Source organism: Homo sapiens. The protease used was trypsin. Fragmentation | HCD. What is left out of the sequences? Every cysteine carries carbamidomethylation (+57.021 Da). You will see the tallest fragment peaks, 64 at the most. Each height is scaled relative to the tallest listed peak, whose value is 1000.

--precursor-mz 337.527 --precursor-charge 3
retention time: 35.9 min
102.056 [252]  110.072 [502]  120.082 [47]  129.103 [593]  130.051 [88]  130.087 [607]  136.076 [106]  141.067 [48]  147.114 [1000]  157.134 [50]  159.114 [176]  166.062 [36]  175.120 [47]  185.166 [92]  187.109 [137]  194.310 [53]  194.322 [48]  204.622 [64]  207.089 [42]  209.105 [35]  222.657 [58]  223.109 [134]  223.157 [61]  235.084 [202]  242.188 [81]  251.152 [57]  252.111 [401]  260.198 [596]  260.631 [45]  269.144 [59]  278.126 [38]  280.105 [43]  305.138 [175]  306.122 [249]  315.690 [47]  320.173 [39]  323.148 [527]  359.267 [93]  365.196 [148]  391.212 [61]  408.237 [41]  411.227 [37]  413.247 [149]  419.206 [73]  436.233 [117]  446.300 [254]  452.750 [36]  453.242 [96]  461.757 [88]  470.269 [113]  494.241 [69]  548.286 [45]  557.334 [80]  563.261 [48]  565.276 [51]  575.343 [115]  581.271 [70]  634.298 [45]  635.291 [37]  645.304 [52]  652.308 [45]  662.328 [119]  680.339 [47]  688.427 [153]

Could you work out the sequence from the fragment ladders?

The neutral mass is 1009.559 Da for the 3+ precursor at m/z 337.527.

The y-ion series, read from the C-terminus, with a start of 19.018 (water plus a proton):
y1 147.114: +128.096 = K
y2 260.198: +113.084 = L/I
y3 359.267: +99.069 = V
y4 446.300: +87.033 = S
y5 575.343: +129.043 = E
y6 688.427: +113.084 = L/I
MH+ - last y ion: 322.14 = a stretch of undetermined residues

b ions: N-terminus first, starting mass one proton (1.007):
b? 323.148: +322.141 = a stretch of undetermined residues
b? 436.233: +113.085 = L/I
b? 565.276: +129.043 = E
b? 652.308: +87.032 = S
From the last b ion to the whole peptide (MH+ - H2O): 340.25 = a stretch of undetermined residues

What the steps support is <gap 322.141>LESVLK; they leave the rest open. L stands for leucine or isoleucine, which have the same mass.

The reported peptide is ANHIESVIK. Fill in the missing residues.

322.141 = ANH (calculated 322.139)
Calculated mass 1009.556 Da; observed 1009.559 Da.

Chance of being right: 0.99
Assignments:
* 102.06 = immonium E
* 110.07 = immonium H
* 129.10 = y1-18
* 130.09 = y1-17
* 147.11 = y1
* 159.11 = int(SV-28)
* 187.11 = int(SV)
* 223.16 = int(HI-28)
* 242.19 = y2-18
* 251.15 = int(HI)
* 252.11 = int(NH)
* 260.20 = y2
* 305.14 = b3-18
* 306.12 = b3-17
* 323.15 = b3
* 359.27 = y3
* 365.20 = int(NHI)
* 408.24 = a4
* 413.25 = y7^2
* 419.21 = b4-17
* 436.23 = b4
* 446.30 = y4
* 461.76 = y8-17^2
* 470.27 = y8^2
* 494.24 = int(NHIE)
* 557.33 = y5-18
* 565.28 = b5
* 575.34 = y5
* 634.30 = b6-18
* 652.31 = b6
* 688.43 = y6